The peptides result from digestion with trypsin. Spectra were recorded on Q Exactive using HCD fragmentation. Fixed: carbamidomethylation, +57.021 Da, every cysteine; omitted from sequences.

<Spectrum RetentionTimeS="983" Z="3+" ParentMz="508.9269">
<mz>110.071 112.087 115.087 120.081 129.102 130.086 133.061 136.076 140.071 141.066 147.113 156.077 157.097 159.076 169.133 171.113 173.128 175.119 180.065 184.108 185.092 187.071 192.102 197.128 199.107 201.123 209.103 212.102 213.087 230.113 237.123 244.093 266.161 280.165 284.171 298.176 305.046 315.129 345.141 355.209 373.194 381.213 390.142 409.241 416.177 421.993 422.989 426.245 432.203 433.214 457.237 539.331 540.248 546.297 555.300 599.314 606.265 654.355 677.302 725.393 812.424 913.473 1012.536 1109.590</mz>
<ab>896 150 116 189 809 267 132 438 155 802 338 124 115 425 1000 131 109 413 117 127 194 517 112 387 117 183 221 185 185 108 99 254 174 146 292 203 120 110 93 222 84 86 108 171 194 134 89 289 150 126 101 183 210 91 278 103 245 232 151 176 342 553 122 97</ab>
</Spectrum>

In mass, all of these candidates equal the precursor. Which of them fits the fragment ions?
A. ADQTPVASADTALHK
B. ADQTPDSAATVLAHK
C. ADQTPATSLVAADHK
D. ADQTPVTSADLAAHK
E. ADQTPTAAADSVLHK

D = ADQTPVTSADLAAHK.

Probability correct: 99%
Ion assignments:
* 110.07 = imm(H)
* 129.10 = y1-H2O
* 130.09 = y1-NH3
* 147.11 = y1
* 159.08 = a2
* 187.07 = b2
* 266.16 = y2-H2O
* 280.17 = TPV-H2O internal
* 284.17 = y2
* 298.18 = TPV internal
* 315.13 = b3
* 345.14 = DQT internal
* 355.21 = y3
* 416.18 = b4
* 426.25 = y4
* 457.24 = y9++
* 539.33 = y5
* 546.30 = y11-H2O++
* 555.30 = y11++
* 654.36 = y6
* 725.39 = y7
* 812.42 = y8
* 913.47 = y9
* 1012.54 = y10
* 1109.59 = y11